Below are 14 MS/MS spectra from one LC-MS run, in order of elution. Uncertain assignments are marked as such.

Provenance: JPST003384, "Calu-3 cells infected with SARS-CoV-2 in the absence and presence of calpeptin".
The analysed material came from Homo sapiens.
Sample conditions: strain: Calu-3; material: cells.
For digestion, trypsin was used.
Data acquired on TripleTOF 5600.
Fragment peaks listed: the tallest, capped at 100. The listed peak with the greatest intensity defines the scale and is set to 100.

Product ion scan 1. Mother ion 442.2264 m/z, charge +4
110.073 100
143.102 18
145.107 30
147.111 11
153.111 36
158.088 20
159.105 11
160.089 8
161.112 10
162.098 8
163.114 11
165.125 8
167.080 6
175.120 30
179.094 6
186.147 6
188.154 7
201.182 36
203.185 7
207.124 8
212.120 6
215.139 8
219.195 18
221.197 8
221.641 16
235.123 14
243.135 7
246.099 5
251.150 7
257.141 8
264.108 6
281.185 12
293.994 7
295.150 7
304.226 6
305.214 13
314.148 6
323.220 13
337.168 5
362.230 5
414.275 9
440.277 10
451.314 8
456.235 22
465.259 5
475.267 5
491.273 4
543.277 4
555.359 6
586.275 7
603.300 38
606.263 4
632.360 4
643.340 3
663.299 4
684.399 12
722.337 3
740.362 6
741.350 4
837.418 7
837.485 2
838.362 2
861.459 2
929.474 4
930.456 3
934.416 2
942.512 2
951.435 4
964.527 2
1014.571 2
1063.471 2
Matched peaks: 110.07 is H immonium, 175.12 is y(1), 221.64 is b(1) 2+, 295.15 is y(2)-NH3, 305.21 is cleaved tag, 414.28 is a(1), 456.24 is y(4), 555.36 is b(2), 586.28 is y(5)-NH3, 603.30 is y(5), 663.30 is int(PHFGSH), 684.40 is b(3), 740.36 is y(6), 837.42 is y(7), 929.47 is b(5), 934.42 is y(8)-NH3
Best hit: (itraq8)-HLEMNPHFGSHR
Confidence: confident, 99%
Calculated monoisotopic mass: 1764.8785 Da
Explained intensity: 38%
Cleavages seen: 8 of 11
Measured neutral mass: 1764.876 Da

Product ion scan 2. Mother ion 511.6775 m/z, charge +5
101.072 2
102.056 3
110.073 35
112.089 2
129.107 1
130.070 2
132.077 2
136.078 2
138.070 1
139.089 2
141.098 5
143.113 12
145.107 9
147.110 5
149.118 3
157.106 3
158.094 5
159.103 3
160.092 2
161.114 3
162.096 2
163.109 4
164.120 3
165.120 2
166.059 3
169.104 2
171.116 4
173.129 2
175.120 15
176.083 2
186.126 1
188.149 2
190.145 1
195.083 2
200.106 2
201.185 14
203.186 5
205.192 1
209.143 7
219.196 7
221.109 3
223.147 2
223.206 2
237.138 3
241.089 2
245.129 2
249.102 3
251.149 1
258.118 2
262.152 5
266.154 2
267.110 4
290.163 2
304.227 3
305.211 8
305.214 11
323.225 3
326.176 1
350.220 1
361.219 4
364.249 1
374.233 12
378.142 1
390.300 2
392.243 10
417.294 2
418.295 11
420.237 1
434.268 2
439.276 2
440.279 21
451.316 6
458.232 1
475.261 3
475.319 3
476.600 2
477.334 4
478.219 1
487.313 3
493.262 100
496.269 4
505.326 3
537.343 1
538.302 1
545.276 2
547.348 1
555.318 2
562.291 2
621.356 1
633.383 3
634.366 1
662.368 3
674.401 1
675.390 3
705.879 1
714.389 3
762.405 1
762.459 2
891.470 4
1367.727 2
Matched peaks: 101.07 is Q immonium, 102.06 is E immonium, 110.07 is H immonium, 158.09 is y(1)-NH3, 175.12 is y(1), 266.15 is y(4) 2+, 305.21 is cleaved tag, 364.25 is a(1), 392.24 is b(1), 476.60 is y(12) 3+, 477.33 is a(2), 487.31 is b(2)-H2O, 505.33 is b(2), 633.38 is b(3), 705.88 is y(12)-NH3 2+, 714.39 is y(12) 2+, 891.47 is b(5)
Best hit: (itraq8)-SLQEEHVAVAQLREEAERR
Confidence: fairly confident, 90%
Calculated monoisotopic mass: 2553.3566 Da
Explained intensity: 21%
Cleavages seen: 7 of 18
Measured neutral mass: 2553.351 Da

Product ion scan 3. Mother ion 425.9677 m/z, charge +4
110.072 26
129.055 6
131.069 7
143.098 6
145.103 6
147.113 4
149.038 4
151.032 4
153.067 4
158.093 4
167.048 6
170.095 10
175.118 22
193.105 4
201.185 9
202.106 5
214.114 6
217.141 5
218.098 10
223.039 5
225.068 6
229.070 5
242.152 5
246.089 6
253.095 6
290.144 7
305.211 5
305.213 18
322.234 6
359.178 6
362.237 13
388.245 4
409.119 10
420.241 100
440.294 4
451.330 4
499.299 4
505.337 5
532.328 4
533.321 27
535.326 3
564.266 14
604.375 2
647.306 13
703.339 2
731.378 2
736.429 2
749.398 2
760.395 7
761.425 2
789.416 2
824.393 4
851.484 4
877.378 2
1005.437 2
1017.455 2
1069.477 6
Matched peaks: 110.07 is H immonium, 158.09 is y(1)-NH3, 175.12 is y(1), 218.10 is int(NM-CO), 246.09 is int(NM), 253.10 is int(HD), 290.14 is y(2), 305.21 is cleaved tag, 359.18 is int(NML), 420.24 is b(1), 505.34 is a(2), 533.32 is b(2), 564.27 is y(4), 647.31 is y(5)-CH4SO, 824.39 is y(6), 1069.48 is y(8)
Best hit: (itraq8)-DIVNMLM(ox)HHDR
Confidence: fairly confident, 90%
Other candidates: (itraq8)-DIVNM(ox)LMHHDR [doubtful, 10%]
The site of the modification is ambiguous.
Calculated monoisotopic mass: 1699.8441 Da
Explained intensity: 59%
Cleavages seen: 7 of 10
Measured neutral mass: 1699.842 Da

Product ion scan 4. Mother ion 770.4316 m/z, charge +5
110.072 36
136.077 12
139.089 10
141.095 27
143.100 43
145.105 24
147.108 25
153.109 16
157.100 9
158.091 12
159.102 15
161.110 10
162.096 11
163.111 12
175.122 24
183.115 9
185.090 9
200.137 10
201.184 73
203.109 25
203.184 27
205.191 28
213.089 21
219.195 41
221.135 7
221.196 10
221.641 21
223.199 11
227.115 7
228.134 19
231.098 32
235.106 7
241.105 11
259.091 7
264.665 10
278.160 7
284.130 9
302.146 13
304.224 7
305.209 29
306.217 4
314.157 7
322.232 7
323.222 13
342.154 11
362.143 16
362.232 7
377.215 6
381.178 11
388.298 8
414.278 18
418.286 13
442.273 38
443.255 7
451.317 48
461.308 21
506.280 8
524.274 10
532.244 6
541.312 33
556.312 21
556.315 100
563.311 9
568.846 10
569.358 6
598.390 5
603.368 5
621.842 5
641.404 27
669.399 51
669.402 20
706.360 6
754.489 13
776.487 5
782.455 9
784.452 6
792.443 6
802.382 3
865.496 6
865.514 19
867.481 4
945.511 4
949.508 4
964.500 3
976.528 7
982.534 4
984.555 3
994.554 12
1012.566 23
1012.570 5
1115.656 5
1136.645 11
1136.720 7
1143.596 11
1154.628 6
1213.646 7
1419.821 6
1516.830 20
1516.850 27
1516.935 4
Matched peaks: 110.07 is H immonium, 136.08 is Y immonium, 158.09 is y(1)-NH3, 175.12 is y(1), 221.64 is b(1) 2+, 381.18 is int(PPAD), 414.28 is a(1), 442.27 is b(1), 506.28 is y(11) 3+, 524.27 is y(5)-NH3, 541.31 is y(5), 556.32 is b(2), 563.31 is b(7)-H2O 2+, 568.85 is y(7) 2+, 621.84 is b(8) 2+, 641.40 is a(3), 669.40 is b(3), 865.51 is b(5)-H2O, 994.55 is b(6)-H2O, 1012.57 is b(6), 1143.60 is b(7), 1154.63 is y(15) 2+, 1516.85 is y(11)
Best hit: (itraq8)-HNLITEMVALNPDFK(itraq8)PPADYK(itraq8)PPATR
Confidence: fairly confident, 90%
Calculated monoisotopic mass: 3847.1223 Da
Explained intensity: 33%
Cleavages seen: 11 of 25
Measured neutral mass: 3847.122 Da

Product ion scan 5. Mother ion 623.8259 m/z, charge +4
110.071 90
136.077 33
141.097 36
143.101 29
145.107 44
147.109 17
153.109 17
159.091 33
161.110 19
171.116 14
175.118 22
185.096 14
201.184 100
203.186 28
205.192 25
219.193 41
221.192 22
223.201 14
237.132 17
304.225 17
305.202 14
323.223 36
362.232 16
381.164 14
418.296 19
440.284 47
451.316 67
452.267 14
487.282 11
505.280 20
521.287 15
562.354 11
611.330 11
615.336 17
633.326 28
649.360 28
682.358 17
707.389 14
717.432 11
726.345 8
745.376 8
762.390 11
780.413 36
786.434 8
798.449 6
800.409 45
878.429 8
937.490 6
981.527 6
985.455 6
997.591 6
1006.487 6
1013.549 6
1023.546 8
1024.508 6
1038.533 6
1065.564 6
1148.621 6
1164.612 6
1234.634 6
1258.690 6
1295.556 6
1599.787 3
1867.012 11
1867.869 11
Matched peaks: 110.07 is H immonium, 175.12 is y(1), 487.28 is b(5) 2+, 505.28 is y(4), 633.33 is y(5), 707.39 is b(9) 2+, 762.39 is y(6)-H2O, 780.41 is y(6), 800.41 is b(11) 2+, 1599.79 is b(11)
Best hit: (itraq8)-FHDLRPDEVADLFQTTQR
Confidence: fairly confident, 90%
Calculated monoisotopic mass: 2491.2762 Da
Explained intensity: 22%
Cleavages seen: 7 of 17
Measured neutral mass: 2491.274 Da

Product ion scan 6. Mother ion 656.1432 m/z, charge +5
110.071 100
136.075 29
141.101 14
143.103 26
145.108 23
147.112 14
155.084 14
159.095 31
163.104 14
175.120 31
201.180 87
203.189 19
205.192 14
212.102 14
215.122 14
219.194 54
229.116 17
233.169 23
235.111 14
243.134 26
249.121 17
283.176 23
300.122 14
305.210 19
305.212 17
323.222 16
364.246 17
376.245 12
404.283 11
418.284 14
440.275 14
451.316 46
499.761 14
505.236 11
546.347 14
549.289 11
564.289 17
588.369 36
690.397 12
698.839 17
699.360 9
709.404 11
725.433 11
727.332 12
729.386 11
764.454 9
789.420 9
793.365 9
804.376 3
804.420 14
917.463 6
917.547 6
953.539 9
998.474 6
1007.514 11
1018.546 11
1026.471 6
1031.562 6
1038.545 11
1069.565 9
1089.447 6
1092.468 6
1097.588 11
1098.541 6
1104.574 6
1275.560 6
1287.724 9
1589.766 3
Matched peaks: 110.07 is H immonium, 212.10 is int(PGG), 305.21 is cleaved tag, 451.32 is y(1), 499.76 is b(6) 2+, 549.29 is b(7) 2+, 588.37 is y(2), 698.84 is b(10) 2+, 725.43 is y(3), 729.39 is y(9) 2+, 804.38 is b(13) 2+, 804.42 is b(4), 953.54 is y(5), 1069.57 is a(7), 1097.59 is b(7), 1589.77 is b(13)-H2O
Best hit: (itraq8)-TWPDHGVPSDPGGVLDFLEEVHHK(itraq8)
Confidence: fairly confident, 90%
Calculated monoisotopic mass: 3275.6825 Da
Explained intensity: 28%
Cleavages seen: 10 of 23
Measured neutral mass: 3275.680 Da

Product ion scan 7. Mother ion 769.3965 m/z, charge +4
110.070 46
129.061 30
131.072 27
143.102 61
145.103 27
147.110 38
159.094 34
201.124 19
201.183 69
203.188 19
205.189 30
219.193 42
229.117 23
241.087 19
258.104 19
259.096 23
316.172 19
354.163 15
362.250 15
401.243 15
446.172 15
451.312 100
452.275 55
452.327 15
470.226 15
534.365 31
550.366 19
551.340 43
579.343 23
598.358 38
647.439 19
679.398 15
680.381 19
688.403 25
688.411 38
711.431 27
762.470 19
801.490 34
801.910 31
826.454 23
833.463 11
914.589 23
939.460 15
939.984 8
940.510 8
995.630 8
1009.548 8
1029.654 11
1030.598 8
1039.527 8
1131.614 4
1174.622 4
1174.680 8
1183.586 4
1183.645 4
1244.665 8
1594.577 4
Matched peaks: 110.07 is H immonium, 401.24 is b(4) 2+, 451.31 is y(1), 452.28 is b(1), 551.34 is b(2), 579.34 is b(7) 2+, 598.36 is y(2), 688.41 is b(3), 711.43 is y(3), 801.49 is b(4), 801.91 is b(11) 2+, 826.45 is y(4), 914.59 is b(5), 939.46 is b(13) 2+, 1244.67 is b(8)
Best hit: (itraq8)-FVHLLDQSDQDFQEELDLM(ox)K(itraq8)
Confidence: confident, 99%
Calculated monoisotopic mass: 3073.5528 Da
Explained intensity: 39%
Cleavages seen: 13 of 19
Measured neutral mass: 3073.557 Da

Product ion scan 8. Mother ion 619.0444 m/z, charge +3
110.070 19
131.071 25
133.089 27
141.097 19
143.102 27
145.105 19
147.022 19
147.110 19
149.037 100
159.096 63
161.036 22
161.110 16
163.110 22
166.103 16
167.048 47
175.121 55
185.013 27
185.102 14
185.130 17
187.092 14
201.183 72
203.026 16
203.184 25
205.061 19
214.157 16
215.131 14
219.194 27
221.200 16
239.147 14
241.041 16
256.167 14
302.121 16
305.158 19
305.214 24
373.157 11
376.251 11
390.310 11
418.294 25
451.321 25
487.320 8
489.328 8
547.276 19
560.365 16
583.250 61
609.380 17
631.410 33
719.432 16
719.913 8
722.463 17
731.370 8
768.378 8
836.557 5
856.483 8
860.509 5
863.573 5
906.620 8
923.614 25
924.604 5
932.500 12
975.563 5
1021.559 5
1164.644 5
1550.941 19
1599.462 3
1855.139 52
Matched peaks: 175.12 is y(1), 305.21 is cleaved tag, 418.29 is b(1), 489.33 is b(2), 560.37 is b(3), 609.38 is y(5)-NH3, 631.41 is b(4), 719.43 is y(13) 2+, 722.46 is y(6)-NH3, 923.61 is y(8), 932.50 is b(6)
Best hit: (itraq8)-LAAAWDALIVRPVR
Confidence: fairly confident, 90%
Calculated monoisotopic mass: 1854.1146 Da
Explained intensity: 18%
Cleavages seen: 6 of 13
Measured neutral mass: 1854.111 Da

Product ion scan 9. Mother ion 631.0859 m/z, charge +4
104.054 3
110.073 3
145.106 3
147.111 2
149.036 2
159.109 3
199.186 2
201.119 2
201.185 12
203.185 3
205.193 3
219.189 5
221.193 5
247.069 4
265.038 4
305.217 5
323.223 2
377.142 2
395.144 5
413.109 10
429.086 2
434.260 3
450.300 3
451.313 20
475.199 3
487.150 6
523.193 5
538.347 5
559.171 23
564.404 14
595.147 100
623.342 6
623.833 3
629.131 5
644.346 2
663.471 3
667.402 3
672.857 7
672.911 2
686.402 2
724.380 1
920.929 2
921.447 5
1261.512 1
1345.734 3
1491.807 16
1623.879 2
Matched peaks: 104.05 is M immonium, 434.26 is b(1), 451.31 is y(1), 564.40 is y(2), 623.34 is b(8) 2+, 644.35 is b(3)-NH3, 663.47 is y(3), 672.86 is b(9) 2+, 920.93 is b(13)-H2O 2+, 1491.81 is b(10)
Best hit: (itraq8)-ELNARPMEVFMC(mmts)SVLK(itraq8)
Confidence: fairly confident, 90%
Calculated monoisotopic mass: 2520.3186 Da
Explained intensity: 23%
Cleavages seen: 7 of 15
Measured neutral mass: 2520.314 Da

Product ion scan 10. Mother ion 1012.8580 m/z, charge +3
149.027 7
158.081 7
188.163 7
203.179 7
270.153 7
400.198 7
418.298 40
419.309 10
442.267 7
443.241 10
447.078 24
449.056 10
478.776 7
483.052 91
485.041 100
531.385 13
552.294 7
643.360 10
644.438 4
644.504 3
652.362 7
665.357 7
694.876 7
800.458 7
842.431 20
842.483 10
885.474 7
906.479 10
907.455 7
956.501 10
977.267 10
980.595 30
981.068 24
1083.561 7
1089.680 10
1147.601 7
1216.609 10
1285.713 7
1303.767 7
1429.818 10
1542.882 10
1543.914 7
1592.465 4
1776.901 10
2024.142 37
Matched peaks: 442.27 is b(1), 443.24 is b(5) 2+, 552.29 is b(7) 2+, 652.36 is b(9) 2+, 885.47 is b(5), 956.50 is b(6), 1147.60 is y(11), 1776.90 is b(13)
Best hit: (itraq8)-HSQDLAFLSMLNDIAAVPATAM(ox)PFR
Confidence: fairly confident, 85%
Calculated monoisotopic mass: 3035.5516 Da
Explained intensity: 10%
Cleavages seen: 7 of 24
Measured neutral mass: 3035.552 Da

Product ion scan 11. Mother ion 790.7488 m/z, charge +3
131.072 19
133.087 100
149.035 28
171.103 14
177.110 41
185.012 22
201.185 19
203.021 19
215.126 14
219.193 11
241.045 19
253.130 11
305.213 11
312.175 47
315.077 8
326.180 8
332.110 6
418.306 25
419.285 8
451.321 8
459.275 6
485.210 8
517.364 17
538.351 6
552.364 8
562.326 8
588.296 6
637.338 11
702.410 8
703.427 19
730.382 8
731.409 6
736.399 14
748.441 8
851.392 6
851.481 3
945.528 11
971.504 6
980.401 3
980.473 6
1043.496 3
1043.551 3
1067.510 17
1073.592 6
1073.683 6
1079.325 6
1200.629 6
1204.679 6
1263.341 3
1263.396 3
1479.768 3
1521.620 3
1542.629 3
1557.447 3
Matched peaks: 305.21 is cleaved tag, 312.18 is y(2), 332.11 is int(SED), 517.36 is b(2), 637.34 is y(5), 703.43 is b(4), 736.40 is y(6), 980.47 is y(8), 1067.51 is y(9)
Best hit: (itraq8)-IVGELEQMVSEDVPLDHR
Confidence: fairly confident, 90%
Calculated monoisotopic mass: 2369.2204 Da
Explained intensity: 22%
Cleavages seen: 7 of 17
Measured neutral mass: 2369.225 Da

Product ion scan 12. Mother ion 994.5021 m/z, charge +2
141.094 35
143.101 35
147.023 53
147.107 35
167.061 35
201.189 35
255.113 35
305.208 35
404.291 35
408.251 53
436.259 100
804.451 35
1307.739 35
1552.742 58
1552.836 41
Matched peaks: 408.25 is a(1), 436.26 is b(1), 1552.74 is y(13)
Best hit: (itraq8)-MLVTLC(mmts)QSDTEEIR
Confidence: tentative, 60%
Measured neutral mass: 1986.990 Da

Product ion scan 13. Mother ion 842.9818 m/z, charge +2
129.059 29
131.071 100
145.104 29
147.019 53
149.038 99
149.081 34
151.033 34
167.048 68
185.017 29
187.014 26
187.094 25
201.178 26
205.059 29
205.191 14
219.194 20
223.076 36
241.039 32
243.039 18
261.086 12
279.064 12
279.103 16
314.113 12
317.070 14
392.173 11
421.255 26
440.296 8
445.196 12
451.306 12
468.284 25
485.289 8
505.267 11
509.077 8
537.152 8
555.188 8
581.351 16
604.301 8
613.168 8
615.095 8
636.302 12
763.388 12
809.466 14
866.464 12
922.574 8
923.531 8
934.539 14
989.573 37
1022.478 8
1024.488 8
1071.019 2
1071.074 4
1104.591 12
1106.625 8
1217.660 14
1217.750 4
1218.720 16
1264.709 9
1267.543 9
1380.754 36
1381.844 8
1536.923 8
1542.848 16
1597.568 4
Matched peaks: 421.26 is y(3), 468.28 is b(1), 581.35 is b(2), 809.47 is b(4), 989.57 is y(8), 1104.59 is y(9), 1217.66 is y(10), 1264.71 is b(8)
Best hit: (itraq8)-YLDLILNDFVR
Confidence: fairly confident, 90%
Calculated monoisotopic mass: 1683.9503 Da
Explained intensity: 13%
Cleavages seen: 5 of 10
Measured neutral mass: 1683.949 Da

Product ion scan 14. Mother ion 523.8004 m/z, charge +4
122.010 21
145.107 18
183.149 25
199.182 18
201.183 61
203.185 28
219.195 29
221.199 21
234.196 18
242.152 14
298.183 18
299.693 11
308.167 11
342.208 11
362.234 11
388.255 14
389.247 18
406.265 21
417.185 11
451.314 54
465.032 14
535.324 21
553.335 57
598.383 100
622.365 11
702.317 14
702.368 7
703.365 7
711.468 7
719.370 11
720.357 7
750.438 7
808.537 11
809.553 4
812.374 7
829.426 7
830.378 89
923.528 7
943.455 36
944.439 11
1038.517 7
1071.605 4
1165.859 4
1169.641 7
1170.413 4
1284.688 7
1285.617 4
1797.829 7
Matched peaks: 299.69 is y(2) 2+, 406.27 is b(1), 451.31 is y(1), 535.32 is b(2)-H2O, 553.34 is b(2), 598.38 is y(2), 702.32 is b(3), 711.47 is y(3), 808.54 is y(4), 812.37 is b(4)-H2O, 830.38 is b(4), 923.53 is y(5), 943.46 is b(5), 1038.52 is b(6)-H2O, 1169.64 is b(7), 1284.69 is b(8)
Best hit: (itraq8)-TFC(mmts)QLILDPIFK(itraq8)
Confidence: confident, 99%
Calculated monoisotopic mass: 2091.1722 Da
Explained intensity: 50%
Cleavages seen: 10 of 11
Measured neutral mass: 2091.172 Da